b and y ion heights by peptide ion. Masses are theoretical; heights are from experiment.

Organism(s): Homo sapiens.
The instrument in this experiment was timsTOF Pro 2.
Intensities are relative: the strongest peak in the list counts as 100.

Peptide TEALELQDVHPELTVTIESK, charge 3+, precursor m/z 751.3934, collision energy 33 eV
231.098 / 49 <b2>
415.219 / 66 <b4>
544.261 / 63 <b5>
854.959 / 100 <y15 2+>
900.431 / 83 <b8>
976.023 / 95 <y17 2+>
1011.541 / 74 <y18 2+>

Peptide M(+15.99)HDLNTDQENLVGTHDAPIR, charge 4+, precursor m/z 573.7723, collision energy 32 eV
285.102 / 11 <b2>
354.693 / 20 <y6 2+>
364.655 / 29 <b6 2+>
385.256 / 25 <y3>
400.129 / 46 <b3>
405.217 / 20 <y7 2+>
422.169 / 24 <b7 2+>
433.728 / 32 <y8 2+>
456.293 / 65 <y4>
483.262 / 91 <y9 2+>
513.213 / 51 <b4>
539.804 / 47 <y10 2+>
571.320 / 35 <y5>
596.825 / 58 <y11 2+>
627.255 / 91 <b5>
661.347 / 26 <y12 2+>
664.283 / 18 <b11 2+>
708.379 / 11 <y6>
725.376 / 31 <y13 2+>
728.303 / 20 <b6>
809.426 / 38 <y7>
843.330 / 47 <b7>
861.381 / 14 <b15 2+>
866.448 / 100 <y8>
965.516 / 28 <y9>
971.389 / 9 <b8>
1078.600 / 10 <y10>
1100.431 / 15 <b9>
1192.643 / 20 <y11>
1214.474 / 10 <b10>

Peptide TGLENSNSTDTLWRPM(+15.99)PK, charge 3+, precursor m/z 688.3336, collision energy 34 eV
272.160 / 35 <b3>
401.203 / 71 <b4>
488.254 / 70 <y4>
515.246 / 42 <b5>
522.787 / 90 <y8 2+>
644.355 / 76 <y5>
674.340 / 71 <y11 2+>
731.361 / 100 <y12 2+>
774.877 / 79 <y13 2+>
803.353 / 33 <b8>
830.434 / 42 <y6>
831.899 / 48 <y14 2+>
896.420 / 57 <y15 2+>
943.518 / 58 <y7>
952.962 / 87 <y16 2+>
958.944 / 35 <b17 2+>
981.473 / 60 <y17 2+>
1044.566 / 51 <y8>
1260.641 / 23 <y10>

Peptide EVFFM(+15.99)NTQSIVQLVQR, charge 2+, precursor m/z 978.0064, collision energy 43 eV
229.118 / 48 <b2>
303.178 / 39 <y2>
376.187 / 35 <b3>
402.246 / 23 <y3>
515.330 / 83 <y4>
523.255 / 63 <b4>
643.389 / 100 <y5>
670.291 / 27 <b5>
742.457 / 96 <y6>
784.333 / 63 <b6>
855.541 / 42 <y7>
885.381 / 18 <b7>
942.573 / 28 <y8>
1013.440 / 20 <b8>
1070.632 / 25 <y9>
1100.472 / 8 <b9>
1171.679 / 22 <y10>
1213.556 / 26 <b10>
1285.722 / 27 <y11>
1312.624 / 11 <b11>
1432.758 / 15 <y12>
1440.683 / 20 <b12>
1553.767 / 9 <b13>
1579.826 / 10 <y13>

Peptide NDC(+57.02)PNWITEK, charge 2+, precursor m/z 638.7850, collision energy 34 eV
230.077 / 72 <b2>
377.203 / 40 <y3>
390.108 / 96 <b3>
487.161 / 38 <b4>
490.287 / 66 <y4>
601.203 / 43 <b5>
676.366 / 32 <y5>
787.283 / 52 <b6>
790.409 / 44 <y6>
887.462 / 100 <y7>
1001.415 / 44 <b8>
1047.493 / 23 <y8>
1162.520 / 32 <y9>

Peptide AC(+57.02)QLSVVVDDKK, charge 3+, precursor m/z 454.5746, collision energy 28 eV
275.208 / 62 <y2>
360.134 / 59 <b3>
390.235 / 71 <y3>
401.737 / 23 <y7 2+>
505.262 / 79 <y4>
560.250 / 36 <b5>
604.330 / 100 <y5>
645.840 / 22 <y11 2+>
659.318 / 20 <b6>
703.398 / 93 <y6>
758.387 / 27 <b7>
802.467 / 75 <y7>
889.499 / 25 <y8>

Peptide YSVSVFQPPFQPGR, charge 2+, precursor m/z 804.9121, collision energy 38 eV
329.193 / 80 <y3>
437.203 / 45 <b4>
457.252 / 25 <y4>
536.271 / 35 <b5>
604.320 / 36 <y5>
701.373 / 31 <y6>
798.426 / 100 <y7>
811.398 / 31 <b7>
926.484 / 46 <y8>
1073.553 / 94 <y9>
1259.653 / 22 <y11>
1358.722 / 31 <y12>
1377.684 / 16 <b12>

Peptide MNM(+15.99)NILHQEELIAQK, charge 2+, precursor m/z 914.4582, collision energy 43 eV
393.126 / 91 <b3>
459.293 / 100 <y4>
507.169 / 40 <b4>
572.377 / 86 <y5>
620.253 / 53 <b5>
701.419 / 89 <y6>
870.396 / 29 <b7>
958.520 / 60 <y8>
998.455 / 60 <b8>
1095.579 / 13 <y9>
1127.497 / 50 <b9>
1208.663 / 22 <y10>

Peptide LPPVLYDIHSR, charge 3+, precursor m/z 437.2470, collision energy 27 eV
256.651 / 79 <y4 2+>
262.151 / 78 <y2>
395.696 / 92 <y6 2+>
399.210 / 98 <y3>
452.238 / 84 <y7 2+>
512.294 / 52 <y4>
520.349 / 89 <b5>
550.298 / 75 <y9 2+>
627.321 / 100 <y5>
790.384 / 61 <y6>
798.440 / 43 <b7>
903.468 / 49 <y7>
1002.537 / 49 <y8>

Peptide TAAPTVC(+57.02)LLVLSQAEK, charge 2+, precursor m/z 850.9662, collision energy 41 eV
276.155 / 100 <y2>
347.193 / 42 <y3>
475.251 / 65 <y4>
541.298 / 43 <b6>
562.283 / 43 <y5>
675.367 / 61 <y6>
701.329 / 36 <b7>
774.436 / 56 <y7>
887.520 / 66 <y8>
1160.634 / 46 <y10>
1259.703 / 63 <y11>

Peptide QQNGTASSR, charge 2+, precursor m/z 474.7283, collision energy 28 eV
257.124 / 100 <b2>
349.183 / 73 <y3>
420.220 / 48 <y4>
521.268 / 52 <y5>
529.237 / 39 <b5>
578.289 / 62 <y6>
692.332 / 60 <y7>